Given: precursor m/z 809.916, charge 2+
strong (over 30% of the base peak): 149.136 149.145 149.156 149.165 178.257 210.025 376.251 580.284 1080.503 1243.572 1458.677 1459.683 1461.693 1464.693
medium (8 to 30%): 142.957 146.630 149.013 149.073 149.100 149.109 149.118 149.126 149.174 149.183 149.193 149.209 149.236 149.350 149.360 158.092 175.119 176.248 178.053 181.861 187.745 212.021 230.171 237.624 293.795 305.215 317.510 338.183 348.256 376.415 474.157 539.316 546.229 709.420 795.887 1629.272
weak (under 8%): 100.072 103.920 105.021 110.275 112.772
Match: [+304.2071]-AYGLQSDNQYR [confident, 99%]
PTMs: a TMTpro tag on the N-terminus | Chemical formula: C64[13C]7H108N18[15N]2O23 | Protein: Nebulin-related-anchoring protein (Nrap, Q80XB4) | Taxon: Mus musculus | Precursor neutral mass: 1617.817 Da | Order taken from the database: G3-L4, Q5-D7, N8-Q9
Peak identities:
175.12 y_1 +R
338.18 y_2 +Y
580.28 y_4 +NQ
1080.50 y_9
1243.57 y_10 +Y
376.25 b_1 +[+304.2071]-A
539.32 b_2 +Y
709.42 b_4 +GL
158.09 y_1-NH3
348.26 a_1
305.22 intact tag

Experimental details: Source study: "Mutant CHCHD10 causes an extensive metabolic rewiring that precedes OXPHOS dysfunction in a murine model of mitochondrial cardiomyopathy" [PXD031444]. The sample material stems from Mus musculus. For digestion, trypsin was used. The spectra come from Orbitrap Fusion Lumos, and fragmentation was by HCD.